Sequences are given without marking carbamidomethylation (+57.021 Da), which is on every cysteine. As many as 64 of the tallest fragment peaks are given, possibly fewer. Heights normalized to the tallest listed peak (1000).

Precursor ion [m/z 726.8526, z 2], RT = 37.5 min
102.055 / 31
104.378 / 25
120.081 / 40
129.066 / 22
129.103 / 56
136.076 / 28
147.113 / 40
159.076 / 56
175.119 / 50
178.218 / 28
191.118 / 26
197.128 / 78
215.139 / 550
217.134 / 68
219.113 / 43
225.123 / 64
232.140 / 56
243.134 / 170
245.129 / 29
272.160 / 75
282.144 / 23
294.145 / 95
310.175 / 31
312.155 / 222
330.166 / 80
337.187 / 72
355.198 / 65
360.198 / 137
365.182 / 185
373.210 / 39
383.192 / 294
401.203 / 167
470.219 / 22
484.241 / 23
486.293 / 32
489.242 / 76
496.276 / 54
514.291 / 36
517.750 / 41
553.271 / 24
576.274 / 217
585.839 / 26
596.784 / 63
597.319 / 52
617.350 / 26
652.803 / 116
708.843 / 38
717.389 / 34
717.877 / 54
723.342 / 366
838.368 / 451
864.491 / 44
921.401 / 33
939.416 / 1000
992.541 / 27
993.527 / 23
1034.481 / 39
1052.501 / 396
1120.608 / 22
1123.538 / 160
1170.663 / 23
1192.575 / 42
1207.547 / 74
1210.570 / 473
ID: EISALTDFSEGAGR (confidence 99%)
Modified residues: none | Elemental formula: C61H97N17O24 | Theoretical neutral mass: 1451.6892 Da | Explained intensity: 79% | Bonds covered: 11 of 13 | Observed mass: 1451.691 Da | Residues the ladder does not order: E1-I2, G11-A12
Matched peaks: 102.055 a1; 120.081 Imm-F; 129.066 int. GA; 159.076 int. SA; 175.119 y1; 215.139 a2; 225.123 b2-H2O; 232.140 y2; 243.134 b2; 272.160 int. ISA; 312.155 b3-H2O; 330.166 b3; 360.198 y4; 373.210 a4; 383.192 b4-H2O; 401.203 b4; 486.293 a5; 489.242 y5; 496.276 b5-H2O; 514.291 b5; 517.750 y10-H2O++; 553.271 y11-H2O++; 576.274 y6; 596.784 y12-H2O++; 597.319 b6-H2O; 723.342 y7; 838.368 y8; 921.401 y9-H2O; 939.416 y9; 1034.481 y10-H2O; 1052.501 y10; 1123.538 y11; 1210.570 y12

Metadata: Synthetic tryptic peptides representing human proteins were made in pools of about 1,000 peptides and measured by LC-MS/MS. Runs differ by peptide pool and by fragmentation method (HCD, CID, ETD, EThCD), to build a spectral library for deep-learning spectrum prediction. The sample: run type: standard; material: synthetic tryptic peptide pool. Acquisition details: instrument Orbitrap Fusion ETD, fragmentation HCD. Sample: chemically synthesised peptides.